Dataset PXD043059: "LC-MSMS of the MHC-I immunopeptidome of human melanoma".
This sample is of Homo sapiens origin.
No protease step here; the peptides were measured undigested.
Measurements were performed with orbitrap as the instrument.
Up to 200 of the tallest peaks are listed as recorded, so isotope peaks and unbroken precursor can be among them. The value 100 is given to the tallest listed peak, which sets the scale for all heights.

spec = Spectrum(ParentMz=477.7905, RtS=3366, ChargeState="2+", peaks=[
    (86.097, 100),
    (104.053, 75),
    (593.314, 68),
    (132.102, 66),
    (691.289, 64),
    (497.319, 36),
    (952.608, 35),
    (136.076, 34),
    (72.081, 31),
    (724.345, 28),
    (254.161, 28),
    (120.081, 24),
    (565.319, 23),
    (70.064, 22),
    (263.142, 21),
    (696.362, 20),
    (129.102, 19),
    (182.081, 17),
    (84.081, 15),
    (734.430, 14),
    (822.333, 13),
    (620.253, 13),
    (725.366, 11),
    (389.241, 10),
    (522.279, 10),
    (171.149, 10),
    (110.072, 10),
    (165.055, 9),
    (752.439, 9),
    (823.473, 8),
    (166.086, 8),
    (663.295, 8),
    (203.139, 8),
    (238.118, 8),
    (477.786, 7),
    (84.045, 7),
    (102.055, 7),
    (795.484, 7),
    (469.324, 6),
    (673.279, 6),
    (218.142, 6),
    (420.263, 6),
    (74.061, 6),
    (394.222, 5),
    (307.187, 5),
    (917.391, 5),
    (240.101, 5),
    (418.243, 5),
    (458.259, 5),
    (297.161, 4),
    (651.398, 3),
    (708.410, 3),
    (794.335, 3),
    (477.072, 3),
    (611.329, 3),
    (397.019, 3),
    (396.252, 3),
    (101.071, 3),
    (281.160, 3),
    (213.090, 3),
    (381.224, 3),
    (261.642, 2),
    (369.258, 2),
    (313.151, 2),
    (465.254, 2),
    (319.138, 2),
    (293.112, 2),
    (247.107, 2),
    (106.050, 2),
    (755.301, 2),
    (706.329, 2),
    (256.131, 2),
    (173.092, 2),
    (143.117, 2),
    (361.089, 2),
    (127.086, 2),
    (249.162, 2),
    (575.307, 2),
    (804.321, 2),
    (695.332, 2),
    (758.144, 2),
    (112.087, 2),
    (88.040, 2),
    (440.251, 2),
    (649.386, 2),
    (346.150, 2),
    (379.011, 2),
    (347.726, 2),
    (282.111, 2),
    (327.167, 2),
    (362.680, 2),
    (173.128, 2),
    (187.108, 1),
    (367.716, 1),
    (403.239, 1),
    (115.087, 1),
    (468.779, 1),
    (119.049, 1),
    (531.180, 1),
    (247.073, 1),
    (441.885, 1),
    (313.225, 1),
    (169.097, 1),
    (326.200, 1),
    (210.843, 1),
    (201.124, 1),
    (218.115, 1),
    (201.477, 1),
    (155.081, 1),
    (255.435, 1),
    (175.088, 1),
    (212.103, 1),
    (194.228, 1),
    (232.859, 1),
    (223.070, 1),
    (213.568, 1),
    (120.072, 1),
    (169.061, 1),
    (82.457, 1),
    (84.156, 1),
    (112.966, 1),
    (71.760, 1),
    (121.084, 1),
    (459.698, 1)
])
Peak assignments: 70.064 = immonium P, 72.081 = immonium V, 74.061 = immonium T, 84.045 = immonium Q-NH3, 86.097 = immonium L/I, 101.071 = immonium Q, 112.087 = immonium R-NH3, 132.102 = y1, 203.139 = y2, 249.162 = b4++, 326.200 = b6++, 327.167 = PGTA internal, 367.716 = b7-H2O++, 369.258 = b3, 403.239 = b8-H2O++, 440.251 = y5-H2O, 458.259 = y5, 468.779 = precursor-H2O++, 469.324 = a4, 477.786 = precursor++, 497.319 = b4, 651.398 = b6, 734.430 = b7-H2O, 752.439 = b7, 795.484 = a8, 823.473 = b8
Putative peptide: RVLQPGTAL
Conf.: 95%
Competing matches: none in contention
Mods: none; Elemental formula: C42H75N13O12; Precursor error: +0.7 ppm; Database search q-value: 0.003; Source protein: Guanine nucleotide exchange factor MSS4 (RABIF, P47224); Protein's organism: Homo sapiens; Order not shown by the fragments: R1-L3, P5-G6